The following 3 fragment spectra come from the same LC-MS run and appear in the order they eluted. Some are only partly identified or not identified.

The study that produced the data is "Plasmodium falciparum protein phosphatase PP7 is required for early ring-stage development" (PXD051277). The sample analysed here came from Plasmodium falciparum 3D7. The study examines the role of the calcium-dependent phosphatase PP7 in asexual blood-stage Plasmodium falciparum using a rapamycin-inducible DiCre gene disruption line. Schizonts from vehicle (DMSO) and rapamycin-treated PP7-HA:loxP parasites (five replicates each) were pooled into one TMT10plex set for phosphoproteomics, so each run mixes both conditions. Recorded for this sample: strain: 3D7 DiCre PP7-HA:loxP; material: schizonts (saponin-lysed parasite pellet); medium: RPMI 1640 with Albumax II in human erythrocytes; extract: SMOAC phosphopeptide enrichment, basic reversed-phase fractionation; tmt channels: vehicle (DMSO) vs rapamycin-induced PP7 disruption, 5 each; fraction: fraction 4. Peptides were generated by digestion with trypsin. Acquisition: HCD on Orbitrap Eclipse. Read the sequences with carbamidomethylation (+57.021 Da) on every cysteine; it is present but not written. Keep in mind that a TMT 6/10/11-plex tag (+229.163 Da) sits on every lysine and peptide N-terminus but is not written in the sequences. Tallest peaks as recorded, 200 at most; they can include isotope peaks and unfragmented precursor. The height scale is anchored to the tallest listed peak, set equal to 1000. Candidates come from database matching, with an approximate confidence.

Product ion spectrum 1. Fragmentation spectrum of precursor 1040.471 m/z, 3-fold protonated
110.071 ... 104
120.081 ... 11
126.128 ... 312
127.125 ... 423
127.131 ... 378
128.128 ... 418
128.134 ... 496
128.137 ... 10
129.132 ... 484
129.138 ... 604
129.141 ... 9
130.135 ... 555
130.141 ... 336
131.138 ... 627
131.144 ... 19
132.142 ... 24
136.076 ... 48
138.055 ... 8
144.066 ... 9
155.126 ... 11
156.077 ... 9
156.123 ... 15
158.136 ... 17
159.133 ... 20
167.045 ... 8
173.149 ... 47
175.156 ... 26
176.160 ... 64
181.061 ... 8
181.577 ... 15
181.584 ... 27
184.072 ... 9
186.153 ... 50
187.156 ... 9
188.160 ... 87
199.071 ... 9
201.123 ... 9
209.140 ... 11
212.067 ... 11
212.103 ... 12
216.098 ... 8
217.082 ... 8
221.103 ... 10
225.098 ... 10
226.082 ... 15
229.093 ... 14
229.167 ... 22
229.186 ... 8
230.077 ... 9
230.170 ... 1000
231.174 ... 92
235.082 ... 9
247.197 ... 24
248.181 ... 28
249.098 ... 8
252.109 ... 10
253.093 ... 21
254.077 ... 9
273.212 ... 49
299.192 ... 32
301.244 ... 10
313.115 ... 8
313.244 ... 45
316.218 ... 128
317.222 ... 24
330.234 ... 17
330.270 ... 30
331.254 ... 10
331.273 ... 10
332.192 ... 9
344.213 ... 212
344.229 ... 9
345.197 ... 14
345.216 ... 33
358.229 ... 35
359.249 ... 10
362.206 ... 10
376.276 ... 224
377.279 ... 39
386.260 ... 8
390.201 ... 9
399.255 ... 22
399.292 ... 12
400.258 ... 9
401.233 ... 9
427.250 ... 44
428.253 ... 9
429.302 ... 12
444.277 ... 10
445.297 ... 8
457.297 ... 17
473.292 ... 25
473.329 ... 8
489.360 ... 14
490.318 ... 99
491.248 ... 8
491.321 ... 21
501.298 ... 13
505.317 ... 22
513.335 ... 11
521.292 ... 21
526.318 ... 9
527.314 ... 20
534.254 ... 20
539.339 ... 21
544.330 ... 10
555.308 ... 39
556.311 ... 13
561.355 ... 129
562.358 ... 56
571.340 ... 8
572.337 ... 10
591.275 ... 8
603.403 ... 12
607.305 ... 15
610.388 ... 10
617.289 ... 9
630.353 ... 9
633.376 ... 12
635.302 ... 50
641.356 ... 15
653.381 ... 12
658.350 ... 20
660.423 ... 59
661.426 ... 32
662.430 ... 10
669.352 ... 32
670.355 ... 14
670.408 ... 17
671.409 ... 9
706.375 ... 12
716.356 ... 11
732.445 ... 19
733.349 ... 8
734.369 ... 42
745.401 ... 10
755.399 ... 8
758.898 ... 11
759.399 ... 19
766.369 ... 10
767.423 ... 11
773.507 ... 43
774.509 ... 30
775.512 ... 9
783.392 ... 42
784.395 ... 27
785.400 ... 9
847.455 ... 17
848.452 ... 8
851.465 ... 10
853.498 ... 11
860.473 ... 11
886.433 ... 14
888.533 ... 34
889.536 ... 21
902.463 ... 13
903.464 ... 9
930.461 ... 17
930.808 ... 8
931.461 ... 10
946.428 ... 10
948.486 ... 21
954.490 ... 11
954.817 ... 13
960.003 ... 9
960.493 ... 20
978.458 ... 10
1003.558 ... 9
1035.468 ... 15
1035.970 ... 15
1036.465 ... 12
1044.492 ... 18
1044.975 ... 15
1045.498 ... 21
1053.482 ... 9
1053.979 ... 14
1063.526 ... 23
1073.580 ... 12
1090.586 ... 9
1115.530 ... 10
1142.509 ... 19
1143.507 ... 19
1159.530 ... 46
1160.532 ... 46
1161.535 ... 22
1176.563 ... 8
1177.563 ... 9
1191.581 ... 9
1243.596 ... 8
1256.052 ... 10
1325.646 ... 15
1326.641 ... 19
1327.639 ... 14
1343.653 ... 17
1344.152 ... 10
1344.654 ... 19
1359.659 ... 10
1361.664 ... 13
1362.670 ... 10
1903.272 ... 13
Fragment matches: 376.276 -> y1 | 490.318 -> y2 | 561.355 -> y3 | 660.423 -> y4 | 773.507 -> y5 | 888.533 -> y6 | 1003.558 -> y7 | 344.213 -> b1 | 491.248 -> b2 | 733.349 -> b4 | 359.249 -> y1-NH3 | 473.292 -> y2-NH3 | 544.330 -> y3-NH3 | 427.250 -> b2-CH4SO | 555.308 -> b3-CH4SO | 669.352 -> b4-CH4SO | 783.392 -> b5-CH4SO | 930.461 -> b6-CH4SO | 1159.530 -> b8-CH4SO | 316.218 -> a1 | 120.081 -> immonium F | 230.170 -> whole tag | 126.128 -> tag reporter | 127.125 -> tag reporter | 127.131 -> tag reporter | 128.128 -> tag reporter | 128.134 -> tag reporter | 128.137 -> tag reporter | 129.132 -> tag reporter | 129.138 -> tag reporter | 129.141 -> tag reporter | 130.135 -> tag reporter | 130.141 -> tag reporter | 131.138 -> tag reporter | 131.144 -> tag reporter | 132.142 -> tag reporter isotope | 231.174 -> whole tag isotope | 317.222 -> a1 isotope | 345.216 -> b1 isotope | 377.279 -> y1 isotope | 428.253 -> b2-CH4SO isotope | 491.321 -> y2 isotope | 556.311 -> b3-CH4SO isotope | 562.358 -> y3 isotope | 661.426 -> y4 isotope | 662.430 -> y4 2nd isotope | 670.355 -> b4-CH4SO isotope | 774.509 -> y5 isotope | 775.512 -> y5 2nd isotope | 784.395 -> b5-CH4SO isotope | 785.400 -> b5-CH4SO 2nd isotope | 889.536 -> y6 isotope | 931.461 -> b6-CH4SO isotope | 1160.532 -> b8-CH4SO isotope | 1161.535 -> b8-CH4SO 2nd isotope
Matches:
* NM(ox)QNNFNDKSS(ph)DS(ph)DDIVANK | 35%
* NM(ox)QNNFNDKS(ph)S(ph)DSDDIVANK | 30%
* NM(ox)QNNFNDKS(ph)SDS(ph)DDIVANK | 20%
Positional isomers that this scan does not fully resolve.

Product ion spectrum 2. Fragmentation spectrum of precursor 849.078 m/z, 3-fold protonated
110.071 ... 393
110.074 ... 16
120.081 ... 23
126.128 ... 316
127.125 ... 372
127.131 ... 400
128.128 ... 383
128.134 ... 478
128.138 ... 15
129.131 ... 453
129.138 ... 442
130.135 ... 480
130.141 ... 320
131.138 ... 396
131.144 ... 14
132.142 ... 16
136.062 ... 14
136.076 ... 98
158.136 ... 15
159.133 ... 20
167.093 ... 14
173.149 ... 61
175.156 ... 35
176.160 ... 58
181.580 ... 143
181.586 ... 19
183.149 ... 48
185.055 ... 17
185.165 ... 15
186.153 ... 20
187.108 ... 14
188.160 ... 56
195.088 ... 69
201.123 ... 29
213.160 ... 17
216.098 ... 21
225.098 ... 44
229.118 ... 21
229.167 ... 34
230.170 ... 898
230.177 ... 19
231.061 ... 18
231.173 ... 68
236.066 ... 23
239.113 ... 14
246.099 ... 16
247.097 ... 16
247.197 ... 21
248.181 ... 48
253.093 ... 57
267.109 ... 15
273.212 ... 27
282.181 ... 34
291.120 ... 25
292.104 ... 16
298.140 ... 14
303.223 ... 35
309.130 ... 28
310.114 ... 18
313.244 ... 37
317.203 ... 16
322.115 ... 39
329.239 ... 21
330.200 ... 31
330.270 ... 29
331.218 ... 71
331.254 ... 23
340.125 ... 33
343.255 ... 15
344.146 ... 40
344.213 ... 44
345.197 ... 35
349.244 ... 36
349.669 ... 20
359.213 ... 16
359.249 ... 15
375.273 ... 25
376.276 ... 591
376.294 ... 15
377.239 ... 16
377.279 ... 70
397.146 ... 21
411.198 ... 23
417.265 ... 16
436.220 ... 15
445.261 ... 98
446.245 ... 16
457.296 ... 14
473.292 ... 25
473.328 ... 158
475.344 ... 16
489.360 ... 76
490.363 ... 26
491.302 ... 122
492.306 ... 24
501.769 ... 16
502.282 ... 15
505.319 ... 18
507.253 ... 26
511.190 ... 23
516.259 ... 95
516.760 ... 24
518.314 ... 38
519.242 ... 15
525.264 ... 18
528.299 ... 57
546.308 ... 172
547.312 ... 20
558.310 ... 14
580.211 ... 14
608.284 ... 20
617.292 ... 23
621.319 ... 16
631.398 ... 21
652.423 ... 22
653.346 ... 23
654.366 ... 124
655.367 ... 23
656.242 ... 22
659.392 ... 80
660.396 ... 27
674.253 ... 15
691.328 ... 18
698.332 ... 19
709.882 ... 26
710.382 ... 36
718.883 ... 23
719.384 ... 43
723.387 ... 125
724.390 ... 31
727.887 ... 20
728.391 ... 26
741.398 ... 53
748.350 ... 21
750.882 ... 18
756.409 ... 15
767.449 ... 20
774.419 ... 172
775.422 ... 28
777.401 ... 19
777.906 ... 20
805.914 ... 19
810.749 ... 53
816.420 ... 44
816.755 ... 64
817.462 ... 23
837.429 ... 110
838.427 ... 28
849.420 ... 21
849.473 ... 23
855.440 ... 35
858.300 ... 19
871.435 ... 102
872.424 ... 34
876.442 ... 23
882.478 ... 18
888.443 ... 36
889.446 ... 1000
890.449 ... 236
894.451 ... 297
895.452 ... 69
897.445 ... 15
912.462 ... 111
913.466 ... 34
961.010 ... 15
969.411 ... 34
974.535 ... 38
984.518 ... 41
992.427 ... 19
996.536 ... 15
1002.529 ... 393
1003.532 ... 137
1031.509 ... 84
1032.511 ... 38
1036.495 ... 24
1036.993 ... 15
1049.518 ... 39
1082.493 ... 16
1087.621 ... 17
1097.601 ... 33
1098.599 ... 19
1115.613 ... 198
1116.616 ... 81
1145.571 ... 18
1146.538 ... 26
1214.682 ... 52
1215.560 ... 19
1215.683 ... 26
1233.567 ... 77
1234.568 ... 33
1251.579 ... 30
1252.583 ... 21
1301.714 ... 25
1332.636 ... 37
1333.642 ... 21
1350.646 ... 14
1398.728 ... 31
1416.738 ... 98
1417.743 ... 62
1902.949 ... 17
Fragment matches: 376.276 -> y1 | 491.302 -> y2 | 654.366 -> y3 | 992.427 -> y6 | 331.218 -> b1 | 445.261 -> b2 | 546.308 -> b3 | 659.392 -> b4 | 774.419 -> b5 | 889.446 -> b6 | 1002.529 -> b7 | 1115.613 -> b8 | 1214.682 -> b9 | 1301.714 -> b10 | 1416.738 -> b11 | 777.401 -> b12²⁺ | 805.914 -> b13²⁺ | 359.249 -> y1-NH3 | 473.292 -> y2-H2O | 723.387 -> y4-H3PO4 | 837.429 -> y5-H3PO4 | 894.451 -> y6-H3PO4 | 1031.509 -> y7-H3PO4 | 516.259 -> y7-H3PO4²⁺ | 1146.538 -> y8-H3PO4 | 1233.567 -> y9-H3PO4 | 617.292 -> y9-H3PO4²⁺ | 1332.636 -> y10-H3PO4 | 528.299 -> b3-H2O | 756.409 -> b5-H2O | 871.435 -> b6-H2O | 872.424 -> b6-NH3 | 984.518 -> b7-H2O | 1097.601 -> b8-H2O | 1398.728 -> b11-H2O | 897.445 -> b15-H3PO4²⁺ | 1036.495 -> b17-H3PO4²⁺ | 303.223 -> a1 | 417.265 -> a2 | 518.314 -> a3 | 631.398 -> a4 | 974.535 -> a7 | 1087.621 -> a8 | 816.420 -> precursor-H3PO4³⁺ | 167.093 -> int. HG-CO | 185.165 -> int. IV-CO | 187.108 -> int. VS | 195.088 -> int. HG | 201.123 -> int. LD-CO | 213.160 -> int. IV | 216.098 -> int. NT | 225.098 -> int. DH-CO | 229.118 -> int. LD | 231.061 -> int. DD | 253.093 -> int. DH | 309.130 -> int. HGN | 310.114 -> int. DHG | 322.115 -> int. SDH-H2O | 340.125 -> int. SDH | 344.146 -> int. LDD | 397.146 -> int. SDHG | 110.071 -> immonium H | 136.076 -> immonium Y | 230.170 -> whole tag | 126.128 -> tag reporter | 127.125 -> tag reporter | 127.131 -> tag reporter | 128.128 -> tag reporter | 128.134 -> tag reporter | 128.138 -> tag reporter | 129.131 -> tag reporter | 129.138 -> tag reporter | 130.135 -> tag reporter | 130.141 -> tag reporter | 131.138 -> tag reporter | 131.144 -> tag reporter | 132.142 -> tag reporter isotope | 231.173 -> whole tag isotope | 377.279 -> y1 isotope | 492.306 -> y2 isotope | 516.760 -> y7-H3PO4²⁺ isotope | 547.312 -> b3 isotope | 655.367 -> y3 isotope | 660.396 -> b4 isotope | 724.390 -> y4-H3PO4 isotope | 775.422 -> b5 isotope | 777.906 -> b12²⁺ isotope | 816.755 -> precursor-H3PO4³⁺ isotope | 838.427 -> y5-H3PO4 isotope | 890.449 -> b6 isotope | 895.452 -> y6-H3PO4 isotope | 1003.532 -> b7 isotope | 1032.511 -> y7-H3PO4 isotope | 1036.993 -> b17-H3PO4²⁺ isotope | 1098.599 -> b8-H2O isotope | 1116.616 -> b8 isotope | 1215.683 -> b9 isotope | 1234.568 -> y9-H3PO4 isotope | 1333.642 -> y10-H3PO4 isotope | 1417.743 -> b11 isotope
Matches:
* TNTLDDIIVSDHGNS(ph)YDK | 95%

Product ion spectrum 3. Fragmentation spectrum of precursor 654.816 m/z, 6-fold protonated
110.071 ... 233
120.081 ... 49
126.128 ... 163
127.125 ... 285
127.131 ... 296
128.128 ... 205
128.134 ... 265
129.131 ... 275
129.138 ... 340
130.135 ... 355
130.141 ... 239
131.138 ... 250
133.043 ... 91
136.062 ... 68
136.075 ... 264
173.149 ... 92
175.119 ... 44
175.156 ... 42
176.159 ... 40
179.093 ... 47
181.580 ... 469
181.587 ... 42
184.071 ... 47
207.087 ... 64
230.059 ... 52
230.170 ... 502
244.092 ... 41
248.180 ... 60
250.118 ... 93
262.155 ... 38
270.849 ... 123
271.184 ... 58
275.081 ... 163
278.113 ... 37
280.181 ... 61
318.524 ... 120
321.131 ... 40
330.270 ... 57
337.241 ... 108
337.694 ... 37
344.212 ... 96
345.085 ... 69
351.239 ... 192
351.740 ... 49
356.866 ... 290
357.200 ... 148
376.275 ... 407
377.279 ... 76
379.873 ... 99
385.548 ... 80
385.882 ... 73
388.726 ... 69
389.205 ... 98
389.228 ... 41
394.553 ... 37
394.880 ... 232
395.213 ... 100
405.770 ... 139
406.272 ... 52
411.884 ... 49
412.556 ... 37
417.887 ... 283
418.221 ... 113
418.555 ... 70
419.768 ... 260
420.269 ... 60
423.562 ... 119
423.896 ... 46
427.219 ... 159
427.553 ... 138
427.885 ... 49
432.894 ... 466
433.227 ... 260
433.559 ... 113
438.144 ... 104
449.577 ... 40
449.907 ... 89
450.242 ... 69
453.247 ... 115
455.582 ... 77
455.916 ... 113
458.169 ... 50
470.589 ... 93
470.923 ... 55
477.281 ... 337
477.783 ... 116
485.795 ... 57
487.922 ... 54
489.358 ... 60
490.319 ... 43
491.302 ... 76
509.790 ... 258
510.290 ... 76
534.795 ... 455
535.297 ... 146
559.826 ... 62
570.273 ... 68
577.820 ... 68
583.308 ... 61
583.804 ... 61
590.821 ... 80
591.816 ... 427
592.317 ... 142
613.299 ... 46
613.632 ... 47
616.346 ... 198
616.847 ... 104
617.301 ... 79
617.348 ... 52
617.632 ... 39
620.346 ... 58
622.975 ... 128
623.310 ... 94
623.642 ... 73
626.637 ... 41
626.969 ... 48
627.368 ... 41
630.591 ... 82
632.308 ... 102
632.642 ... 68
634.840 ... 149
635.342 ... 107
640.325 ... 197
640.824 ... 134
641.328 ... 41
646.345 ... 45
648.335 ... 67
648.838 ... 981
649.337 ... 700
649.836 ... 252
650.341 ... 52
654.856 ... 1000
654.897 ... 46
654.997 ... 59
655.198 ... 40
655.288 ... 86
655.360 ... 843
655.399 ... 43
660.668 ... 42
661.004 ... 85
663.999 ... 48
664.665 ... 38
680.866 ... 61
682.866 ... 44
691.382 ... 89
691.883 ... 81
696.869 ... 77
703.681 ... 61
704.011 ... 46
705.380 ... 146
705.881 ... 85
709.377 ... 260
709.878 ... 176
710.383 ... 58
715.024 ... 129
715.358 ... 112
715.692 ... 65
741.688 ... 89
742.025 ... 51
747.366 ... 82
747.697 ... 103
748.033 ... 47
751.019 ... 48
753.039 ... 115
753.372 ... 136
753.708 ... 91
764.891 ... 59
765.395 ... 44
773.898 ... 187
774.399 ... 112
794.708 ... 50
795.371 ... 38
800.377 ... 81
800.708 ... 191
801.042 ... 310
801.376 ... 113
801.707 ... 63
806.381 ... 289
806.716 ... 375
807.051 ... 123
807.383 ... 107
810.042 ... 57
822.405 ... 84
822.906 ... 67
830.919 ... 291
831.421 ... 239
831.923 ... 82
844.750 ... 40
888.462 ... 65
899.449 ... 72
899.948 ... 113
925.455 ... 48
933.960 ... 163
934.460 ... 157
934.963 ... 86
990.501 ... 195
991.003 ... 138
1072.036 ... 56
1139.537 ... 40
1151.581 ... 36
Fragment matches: 376.275 -> y1 | 491.302 -> y2 | 620.346 -> y3 | 388.726 -> y4²⁺ | 453.247 -> y5²⁺ | 509.790 -> y6²⁺ | 616.346 -> y8²⁺ | 680.866 -> y9²⁺ | 709.377 -> y10²⁺ | 773.898 -> y11²⁺ | 830.919 -> y12²⁺ | 899.449 -> y13²⁺ | 344.212 -> b1 | 351.239 -> b2²⁺ | 419.768 -> b3²⁺ | 280.181 -> b3³⁺ | 477.281 -> b4²⁺ | 318.524 -> b4³⁺ | 534.795 -> b5²⁺ | 356.866 -> b5³⁺ | 591.816 -> b6²⁺ | 394.880 -> b6³⁺ | 648.838 -> b7²⁺ | 432.894 -> b7³⁺ | 705.380 -> b8²⁺ | 470.589 -> b8³⁺ | 888.462 -> y5-NH3 | 764.891 -> y11-H2O²⁺ | 822.405 -> y12-NH3²⁺ | 933.960 -> y14-H3PO4²⁺ | 990.501 -> y15-H3PO4²⁺ | 1072.036 -> y16-H3PO4²⁺ | 583.308 -> b6-NH3²⁺ | 640.325 -> b7-NH3²⁺ | 696.869 -> b8-NH3²⁺ | 244.092 -> int. NE | 250.118 -> int. NY-CO | 275.081 -> int. CN | 278.113 -> int. NY | 438.144 -> int. CNY | 110.071 -> immonium H | 133.043 -> immonium C(cam) | 136.075 -> immonium Y | 230.170 -> whole tag | 126.128 -> tag reporter | 127.125 -> tag reporter | 127.131 -> tag reporter | 128.128 -> tag reporter | 128.134 -> tag reporter | 129.131 -> tag reporter | 129.138 -> tag reporter | 130.135 -> tag reporter | 130.141 -> tag reporter | 131.138 -> tag reporter | 351.740 -> b2²⁺ isotope | 357.200 -> b5³⁺ isotope | 377.279 -> y1 isotope | 389.228 -> y4²⁺ isotope | 395.213 -> b6³⁺ isotope | 420.269 -> b3²⁺ isotope | 433.227 -> b7³⁺ isotope | 433.559 -> b7³⁺ 2nd isotope | 470.923 -> b8³⁺ isotope | 477.783 -> b4²⁺ isotope | 510.290 -> y6²⁺ isotope | 535.297 -> b5²⁺ isotope | 583.804 -> b6-NH3²⁺ isotope | 592.317 -> b6²⁺ isotope | 616.847 -> y8²⁺ isotope | 617.348 -> y8²⁺ 2nd isotope | 640.824 -> b7-NH3²⁺ isotope | 641.328 -> b7-NH3²⁺ 2nd isotope | 649.337 -> b7²⁺ isotope | 649.836 -> b7²⁺ 2nd isotope | 650.341 -> b7²⁺ 3rd isotope | 705.881 -> b8²⁺ isotope | 709.878 -> y10²⁺ isotope | 710.383 -> y10²⁺ 2nd isotope | 765.395 -> y11-H2O²⁺ isotope | 774.399 -> y11²⁺ isotope | 822.906 -> y12-NH3²⁺ isotope | 831.421 -> y12²⁺ isotope | 831.923 -> y12²⁺ 2nd isotope | 899.948 -> y13²⁺ isotope | 934.460 -> y14-H3PO4²⁺ isotope | 934.963 -> y14-H3PO4²⁺ 2nd isotope | 991.003 -> y15-H3PO4²⁺ isotope
Matches:
* NKHDDNNICNYLS(ph)HNEGENVIEREDK | 90%
* NKHDDNNICNY(ph)LSHNEGENVIEREDK | 5%
Positional isomers that this scan does not fully resolve.